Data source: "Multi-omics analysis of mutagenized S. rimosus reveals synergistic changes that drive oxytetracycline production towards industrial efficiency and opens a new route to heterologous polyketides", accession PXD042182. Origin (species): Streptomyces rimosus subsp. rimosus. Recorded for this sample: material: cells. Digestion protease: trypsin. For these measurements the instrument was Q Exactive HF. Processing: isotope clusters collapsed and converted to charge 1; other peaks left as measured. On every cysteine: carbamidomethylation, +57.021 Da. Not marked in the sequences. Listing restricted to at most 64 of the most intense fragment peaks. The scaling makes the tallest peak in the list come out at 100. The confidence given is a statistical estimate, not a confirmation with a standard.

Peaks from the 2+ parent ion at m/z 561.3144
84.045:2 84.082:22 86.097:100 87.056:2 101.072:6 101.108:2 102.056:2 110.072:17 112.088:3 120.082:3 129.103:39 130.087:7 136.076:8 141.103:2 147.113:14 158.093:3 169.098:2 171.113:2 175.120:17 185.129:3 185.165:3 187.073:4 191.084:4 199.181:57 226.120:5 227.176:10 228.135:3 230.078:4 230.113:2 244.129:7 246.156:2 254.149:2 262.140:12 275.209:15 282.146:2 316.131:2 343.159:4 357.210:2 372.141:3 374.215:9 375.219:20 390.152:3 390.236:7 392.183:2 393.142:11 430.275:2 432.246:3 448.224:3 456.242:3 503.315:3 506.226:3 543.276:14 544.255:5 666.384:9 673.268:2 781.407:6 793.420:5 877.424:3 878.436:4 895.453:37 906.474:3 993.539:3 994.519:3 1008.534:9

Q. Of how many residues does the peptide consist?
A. Residues: 9.

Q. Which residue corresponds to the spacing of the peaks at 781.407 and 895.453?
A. Observed difference: 114.046. Matching residue: asparagine (N). Residue mass: 114.043.

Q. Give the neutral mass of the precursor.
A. The expression (m/z − 1.00728) × 2 evaluates to 1120.614 Da.

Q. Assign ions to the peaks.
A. 147.11 y1, 275.21 y2, 390.24 y3, 503.32 y4, 666.38 y5, 781.41 y6, 895.45 y7, 448.22 y7^2+, 1008.53 y8, 227.18 b2, 456.24 b4, 129.10 y1-H2O, 130.09 y1-NH3, 878.44 y7-NH3, 199.18 a2, 228.14 internal-IN, 230.08 internal-ND, 244.13 internal-DK, 343.16 internal-IND, 392.18 internal-DYL, 393.14 internal-NDY, 506.23 internal-INDY, 84.08 immonium K-NH3, 86.10 immonium L/I, 87.06 immonium N, 101.11 immonium K, 136.08 immonium Y

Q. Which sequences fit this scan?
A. LINDYLDKK
ID confidence: very high, 99%

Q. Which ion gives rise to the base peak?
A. The ion at m/z 86.097 is immonium L/I, corresponding to the immonium ion of leucine or isoleucine.

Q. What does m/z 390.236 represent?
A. The peak at m/z 390.236 is the ion y3, which here means the last 3 residues (DKK), charge 1+.

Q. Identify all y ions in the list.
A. y1, y2, y3, y4, y5, y6, y7 and y8.